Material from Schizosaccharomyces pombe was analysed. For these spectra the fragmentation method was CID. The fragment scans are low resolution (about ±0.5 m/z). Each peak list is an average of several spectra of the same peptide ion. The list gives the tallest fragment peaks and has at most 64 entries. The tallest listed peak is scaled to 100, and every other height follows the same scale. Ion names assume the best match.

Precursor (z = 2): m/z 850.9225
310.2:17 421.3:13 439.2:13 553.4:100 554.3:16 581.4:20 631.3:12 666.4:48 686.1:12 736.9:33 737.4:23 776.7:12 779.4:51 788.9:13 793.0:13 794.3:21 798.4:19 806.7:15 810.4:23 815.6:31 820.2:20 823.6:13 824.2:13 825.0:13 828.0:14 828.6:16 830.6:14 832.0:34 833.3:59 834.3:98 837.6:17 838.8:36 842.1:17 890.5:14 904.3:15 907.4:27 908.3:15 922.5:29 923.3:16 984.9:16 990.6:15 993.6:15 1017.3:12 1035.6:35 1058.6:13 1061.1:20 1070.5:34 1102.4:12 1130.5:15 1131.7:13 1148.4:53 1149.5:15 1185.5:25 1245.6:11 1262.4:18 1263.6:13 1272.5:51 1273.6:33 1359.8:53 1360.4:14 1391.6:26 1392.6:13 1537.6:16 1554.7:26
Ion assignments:
310.2: y2
439.2: y3
553.4: y4
666.4: y5
779.4: y6
907.4: y7
1070.5: y8
1185.5: y9
1272.5: y10
1359.8: y11
736.9: y12^2
631.3: b6
794.3: b7
922.5: b8
1035.6: b9
1148.4: b10
1262.4: b11
1391.6: b12
1554.7: b13
890.5: y7-NH3
904.3: b8-H2O
1017.3: b9-H2O
1130.5: b10-H2O
1245.6: b11-NH3
1537.6: b13-NH3
842.1: parent-H2O^2
554.3: y4 M+1
908.3: y7 M+1
1131.7: b10-H2O M+1
1149.5: b10 M+1
1263.6: b11 M+1
1273.6: y10 M+1
1392.6: b12 M+1
Peptide call: IDISSDYQLLNEYK
Estimated confidence: almost certain
Close rivals: none found
Calculated monoisotopic mass: 1699.8305 Da
Cleavages seen: 12 of 13
From protein: Abhydrolase domain-containing protein C57A10.08c (SPAC57A10.08c, P87056)
Residues: 67-80
Protein's organism: Schizosaccharomyces pombe
Residues the ladder does not order: I1-D2